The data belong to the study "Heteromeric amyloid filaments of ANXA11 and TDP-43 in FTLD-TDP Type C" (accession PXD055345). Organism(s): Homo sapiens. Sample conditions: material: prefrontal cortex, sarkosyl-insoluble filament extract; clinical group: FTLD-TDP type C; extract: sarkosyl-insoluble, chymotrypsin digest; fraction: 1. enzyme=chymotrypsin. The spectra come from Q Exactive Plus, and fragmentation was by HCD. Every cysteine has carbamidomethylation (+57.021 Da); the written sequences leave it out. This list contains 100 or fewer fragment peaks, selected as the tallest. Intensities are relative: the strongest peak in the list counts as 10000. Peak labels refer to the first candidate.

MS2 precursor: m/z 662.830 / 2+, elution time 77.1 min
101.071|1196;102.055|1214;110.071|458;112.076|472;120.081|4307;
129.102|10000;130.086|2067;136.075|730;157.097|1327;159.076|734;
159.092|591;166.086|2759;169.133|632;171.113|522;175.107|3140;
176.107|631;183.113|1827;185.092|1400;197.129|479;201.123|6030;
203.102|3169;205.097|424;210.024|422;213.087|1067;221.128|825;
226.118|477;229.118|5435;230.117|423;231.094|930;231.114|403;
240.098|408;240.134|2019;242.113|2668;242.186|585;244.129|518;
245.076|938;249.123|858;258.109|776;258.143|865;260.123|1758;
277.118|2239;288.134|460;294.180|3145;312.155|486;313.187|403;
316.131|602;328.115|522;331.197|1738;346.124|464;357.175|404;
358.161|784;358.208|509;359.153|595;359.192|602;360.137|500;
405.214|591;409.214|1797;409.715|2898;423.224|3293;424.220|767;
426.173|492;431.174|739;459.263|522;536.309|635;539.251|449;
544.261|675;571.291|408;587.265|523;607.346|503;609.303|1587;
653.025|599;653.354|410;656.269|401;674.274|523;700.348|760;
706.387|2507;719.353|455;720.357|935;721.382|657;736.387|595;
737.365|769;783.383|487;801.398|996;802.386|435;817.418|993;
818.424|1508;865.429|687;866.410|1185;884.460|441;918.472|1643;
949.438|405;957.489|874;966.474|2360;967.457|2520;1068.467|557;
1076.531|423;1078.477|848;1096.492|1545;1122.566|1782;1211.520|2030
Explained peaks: y1 +F (166.09), y3 +KE (423.22), y4 +L (536.31), y5 +A (607.35), y6 +E (736.39), y7 +E (865.43), y8 +T (966.47), y10 +GV (1122.57), b2 +TT (203.10), b3 +G (260.12), b4 +V (359.19), y2-H2O (277.12), y3-H2O (405.21), y6-NH3 (719.35), b2-H2O (185.09), b3-H2O (242.11), b11-H2O++ (571.29), a2 (175.11), a4 (331.20), internal TGV-H2O (240.13), internal TGV (258.14), internal TEE (360.14), internal TEEA (431.17), imm(E) (102.06), imm(F) (120.08)
Leading candidate: TTGVTEEALKEF [90%]
PTMs: none; Formula: C58H93N13O22; Theoretical neutral mass: 1323.6558 Da; Intensity explained: 32%; Cleavages seen: 9 of 11; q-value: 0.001; From protein: Spectrin alpha chain, non-erythrocytic 1 (SPTAN1, Q13813); Position in protein: 2317-2328; Organism: Homo sapiens; Measured neutral mass: 1323.645 Da; Termini: one end was not made by the enzyme